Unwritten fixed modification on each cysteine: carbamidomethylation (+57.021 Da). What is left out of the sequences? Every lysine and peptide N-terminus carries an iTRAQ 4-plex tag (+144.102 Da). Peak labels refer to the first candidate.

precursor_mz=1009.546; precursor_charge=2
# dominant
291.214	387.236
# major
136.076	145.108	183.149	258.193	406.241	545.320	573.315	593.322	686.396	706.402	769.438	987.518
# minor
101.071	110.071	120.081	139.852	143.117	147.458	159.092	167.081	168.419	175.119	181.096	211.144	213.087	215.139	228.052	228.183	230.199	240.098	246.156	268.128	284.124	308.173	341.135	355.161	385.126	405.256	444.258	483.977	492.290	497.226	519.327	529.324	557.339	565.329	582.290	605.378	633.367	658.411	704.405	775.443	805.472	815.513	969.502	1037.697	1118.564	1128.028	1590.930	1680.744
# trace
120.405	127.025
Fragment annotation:
291.214: y1 +K
406.241: y2 +D
519.327: y3 +L
633.367: y4 +N
704.405: y5 +A
775.443: y6 +A
987.518: y8 +PD
1118.564: y9 +M
258.193: b1 +L
387.236: b2 +E
573.315: b3 +W
686.396: b4 +L
969.502: y8-H2O
769.438: b5-H2O
230.199: a1
545.320: a3
213.087: internal-PD
215.139: internal-LT
284.124: internal-PDA
355.161: internal-PDAA
582.290: internal-PDAANL
159.092: imm(W)
145.108: tag ion
Candidate sequences:
  LEWLTLMPDAANLDK [high, 99%]
PTMs: only the fixed ones
Elemental formula: C86[13C]6H148N20[15N]2O26S
Calculated monoisotopic mass: 2017.0798 Da
Bonds covered: 12 of 14
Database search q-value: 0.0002
Protein: Extended synaptotagmin-2 (Esyt2, Q3TZZ7)
Position in protein: 427-441
Organism: Mus musculus
Order not fixed by the main ion series: T5-L6, P8-D9

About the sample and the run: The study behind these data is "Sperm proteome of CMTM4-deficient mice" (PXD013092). The sample was prepared from Mus musculus. The sample: material: sperm; itraq mix: Cmtm4 knockout and wild type. Protein cleavage by trypsin. Acquisition was done on Q Exactive.